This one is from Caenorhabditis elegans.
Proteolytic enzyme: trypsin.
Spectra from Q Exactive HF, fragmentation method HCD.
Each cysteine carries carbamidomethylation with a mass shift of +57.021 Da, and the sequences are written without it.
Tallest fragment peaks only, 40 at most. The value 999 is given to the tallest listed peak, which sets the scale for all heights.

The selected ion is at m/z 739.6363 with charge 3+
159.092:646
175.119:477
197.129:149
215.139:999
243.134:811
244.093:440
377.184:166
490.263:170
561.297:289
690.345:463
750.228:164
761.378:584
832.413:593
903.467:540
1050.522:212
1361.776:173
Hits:
1. DQSDCGSCWAFAAAEAISDR, near certain
Elemental formula: C90H133N27O35S2
Intensity explained: 69%
Cleavages seen: 11 of 19
From protein: Cathepsin B-like cysteine proteinase 5 (cpr-5, P43509)
Residues: 103-122
Species: Caenorhabditis elegans
Neutral mass: 2215.887 Da
Ions assigned:
159.092:646 W immonium
175.119:477 y1
197.129:149 ?
215.139:999 ?
243.134:811 ?
244.093:440 b2
377.184:166 y3
490.263:170 y4
561.297:289 y5
690.345:463 y6
750.228:164 b7
761.378:584 y7
832.413:593 y8
903.467:540 y9
1050.522:212 y10
1361.776:173 ?